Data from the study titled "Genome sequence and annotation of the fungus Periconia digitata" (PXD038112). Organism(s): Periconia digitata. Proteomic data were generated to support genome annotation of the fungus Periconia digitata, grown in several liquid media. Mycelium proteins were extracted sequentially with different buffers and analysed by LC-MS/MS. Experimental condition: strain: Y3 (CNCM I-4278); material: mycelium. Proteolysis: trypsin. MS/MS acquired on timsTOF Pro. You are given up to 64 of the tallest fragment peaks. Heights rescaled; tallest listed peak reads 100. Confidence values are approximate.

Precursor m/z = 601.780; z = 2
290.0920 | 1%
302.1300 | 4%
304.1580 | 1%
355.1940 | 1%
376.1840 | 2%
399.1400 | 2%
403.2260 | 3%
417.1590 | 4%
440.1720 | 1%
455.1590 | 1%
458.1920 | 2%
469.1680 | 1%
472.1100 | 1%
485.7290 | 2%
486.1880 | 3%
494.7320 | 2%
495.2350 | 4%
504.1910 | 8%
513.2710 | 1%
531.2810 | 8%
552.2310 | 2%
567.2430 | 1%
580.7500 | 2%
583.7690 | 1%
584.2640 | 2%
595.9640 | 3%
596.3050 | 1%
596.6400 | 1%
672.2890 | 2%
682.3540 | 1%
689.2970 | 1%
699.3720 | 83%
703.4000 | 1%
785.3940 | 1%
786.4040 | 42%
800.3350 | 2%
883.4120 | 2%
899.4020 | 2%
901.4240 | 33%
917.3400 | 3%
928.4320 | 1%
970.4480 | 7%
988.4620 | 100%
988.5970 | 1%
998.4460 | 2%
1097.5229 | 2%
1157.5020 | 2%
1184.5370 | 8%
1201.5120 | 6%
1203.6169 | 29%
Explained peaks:
ion	m/z
y_2 +ER	304.1580
y_3 +V	403.2260
y_4 +Q	531.2810
y_6 +PA	699.3720
y_7 +S	786.4040
y_8 +D	901.4240
y_9 +S	988.4620
y_9++	494.7320
b_3 +DVS	302.1300
b_4 +D	417.1590
b_5 +S	504.1910
b_7 +PA	672.2890
b_8 +Q	800.3350
b_9 +V	899.4020
y_4-H2O	513.2710
y_6-NH3	682.3540
y_8-H2O	883.4120
y_9-H2O	970.4480
y_9-H2O++	485.7290
b_4-H2O	399.1400
Peptide call: DVSDSPAQVER 0.99
Formula: C48H79N15O21; Monoisotopic mass: 1201.5575 Da; Bonds covered: 7 of 10; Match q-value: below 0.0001; Species: Periconia digitata; Order not shown by the fragments: D1-V2, P6-A7, E10-R11